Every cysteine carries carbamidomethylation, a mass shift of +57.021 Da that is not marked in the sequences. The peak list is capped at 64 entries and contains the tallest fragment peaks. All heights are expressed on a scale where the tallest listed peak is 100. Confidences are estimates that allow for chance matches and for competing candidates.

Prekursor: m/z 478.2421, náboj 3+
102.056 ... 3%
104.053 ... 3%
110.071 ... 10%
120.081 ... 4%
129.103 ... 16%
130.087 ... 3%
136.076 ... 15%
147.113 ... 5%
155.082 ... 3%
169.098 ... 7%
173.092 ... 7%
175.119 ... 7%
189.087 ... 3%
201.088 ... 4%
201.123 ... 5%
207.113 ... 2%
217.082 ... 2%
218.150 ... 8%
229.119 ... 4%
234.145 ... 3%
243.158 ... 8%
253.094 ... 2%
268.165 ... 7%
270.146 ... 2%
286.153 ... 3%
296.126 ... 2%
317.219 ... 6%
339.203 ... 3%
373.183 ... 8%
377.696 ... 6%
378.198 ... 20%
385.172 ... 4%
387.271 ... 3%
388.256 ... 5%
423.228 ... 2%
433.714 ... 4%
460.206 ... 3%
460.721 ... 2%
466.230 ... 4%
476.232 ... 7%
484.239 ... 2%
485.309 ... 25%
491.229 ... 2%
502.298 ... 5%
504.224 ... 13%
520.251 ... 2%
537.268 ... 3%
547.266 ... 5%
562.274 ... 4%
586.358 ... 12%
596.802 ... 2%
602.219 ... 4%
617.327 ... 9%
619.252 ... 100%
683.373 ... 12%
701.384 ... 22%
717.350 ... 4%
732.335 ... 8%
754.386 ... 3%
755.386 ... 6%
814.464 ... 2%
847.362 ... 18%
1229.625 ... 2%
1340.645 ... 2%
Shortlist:
1) RESMDIDTPAVAK	99%
Precursor mass error: +1.2 ppm | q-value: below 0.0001 | Measured neutral mass: 1431.704 Da
Peak labels: immonium E at 102.06 | immonium M at 104.05 | y1-H2O at 129.10 | y1-NH3 at 130.09 | y1 at 147.11 | internal-PA at 169.10 | internal-ES-CO at 189.09 | y2-NH3 at 201.12 | internal-ES at 217.08 | y2 at 218.15 | internal-DI at 229.12 | y5(2+) at 243.16 | internal-PAV at 268.17 | internal-TPA at 270.15 | b2 at 286.15 | y3 at 317.22 | internal-PAVA at 339.20 | b3 at 373.18 | internal-DTPA at 385.17 | y4 at 388.26 | a4 at 476.23 | y5 at 485.31 | b4 at 504.22 | y6 at 586.36 | b5-NH3 at 602.22 | b5 at 619.25 | y7-H2O at 683.37 | y7 at 701.38 | b6 at 732.34 | y8 at 814.46 | b7 at 847.36

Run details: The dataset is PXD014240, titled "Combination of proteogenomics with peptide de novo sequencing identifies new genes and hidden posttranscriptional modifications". Source organism: Sordaria macrospora. Experimental condition: strain: R19027 (wild type); genotype: wild type; genome: PRJNA391581; material: mycelium; time: 7 days; medium: BMM liquid medium; method: trypsin digestion, pH 8. The proteins were cleaved with trypsin.